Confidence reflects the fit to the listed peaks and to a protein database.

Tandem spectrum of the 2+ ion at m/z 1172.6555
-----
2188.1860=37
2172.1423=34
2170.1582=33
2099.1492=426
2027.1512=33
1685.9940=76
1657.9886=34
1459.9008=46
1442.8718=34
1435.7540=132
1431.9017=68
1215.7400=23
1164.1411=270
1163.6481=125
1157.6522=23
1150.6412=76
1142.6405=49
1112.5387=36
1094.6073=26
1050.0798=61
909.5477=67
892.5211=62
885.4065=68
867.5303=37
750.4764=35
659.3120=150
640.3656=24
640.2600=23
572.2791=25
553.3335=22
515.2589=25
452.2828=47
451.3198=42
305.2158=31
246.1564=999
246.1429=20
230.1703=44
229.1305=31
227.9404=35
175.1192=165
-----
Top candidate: (+304.21)-FTSLRPLLGGIPESGGPDAR - confident
Mods: a TMTpro tag on the N-terminus; Molecular formula: C98[13C]7H171N27[15N]2O31; Theoretical neutral mass: 2343.2871 Da; Mass error: +4.0 ppm; Explained intensity: 85%; Backbone bonds with an ion: 11 of 19; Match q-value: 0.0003; From protein: Nurim (NRM, Q8IXM6); Protein positions: 28-47; Precursor neutral mass: 2343.296 Da
Annotated peaks: 175.12: y1+; 229.13: y2-NH3+; 246.16: y2+; 305.22: whole tag; 452.28: b1+; 515.26: y5+; 553.33: b2+; 572.28: y6+; 640.37: b3+; 659.31: y7+; 885.41: y9+; 892.52: b5-NH3+; 909.55: b5+; 1050.08: b18++; 1112.54: y12+; 1163.65: precursor-H2O++; 1164.14: precursor-NH3++; 1215.74: b8-NH3+; 1431.90: a11+; 1435.75: y15+; 1442.87: b11-NH3+; 1459.90: b11+; 1657.99: a13+; 1685.99: b13+; 2099.15: b18+

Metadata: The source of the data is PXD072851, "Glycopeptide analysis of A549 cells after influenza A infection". Experimental condition: organism: Homo sapiens; influenza A virus; strain: A549; material: cells; fraction: F14. Protein digestion was performed with trypsin. The experiment used HCD for fragmentation.